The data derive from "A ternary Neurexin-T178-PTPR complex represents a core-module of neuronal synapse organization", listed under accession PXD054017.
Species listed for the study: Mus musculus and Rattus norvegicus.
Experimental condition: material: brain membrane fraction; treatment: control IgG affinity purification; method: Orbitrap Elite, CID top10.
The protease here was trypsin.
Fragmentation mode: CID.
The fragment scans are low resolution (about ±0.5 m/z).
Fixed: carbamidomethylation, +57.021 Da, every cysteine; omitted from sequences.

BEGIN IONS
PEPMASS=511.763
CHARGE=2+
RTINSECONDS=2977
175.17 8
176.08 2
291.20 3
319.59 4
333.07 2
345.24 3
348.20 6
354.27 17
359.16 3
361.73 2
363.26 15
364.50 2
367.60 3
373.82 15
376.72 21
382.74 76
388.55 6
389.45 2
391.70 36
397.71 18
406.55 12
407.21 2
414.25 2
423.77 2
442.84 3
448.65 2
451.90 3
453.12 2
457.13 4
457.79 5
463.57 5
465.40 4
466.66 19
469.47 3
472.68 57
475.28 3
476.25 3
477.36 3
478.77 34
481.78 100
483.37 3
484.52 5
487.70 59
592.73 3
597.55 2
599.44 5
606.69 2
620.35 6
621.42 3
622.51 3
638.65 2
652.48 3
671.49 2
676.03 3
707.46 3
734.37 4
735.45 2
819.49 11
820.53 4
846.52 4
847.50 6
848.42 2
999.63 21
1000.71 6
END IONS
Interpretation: [Formyl]-FDRKAAMR
Estimated probability: 35%
Ions assigned: 175.17 y(1) | 847.50 y(7) | 291.20 b(2)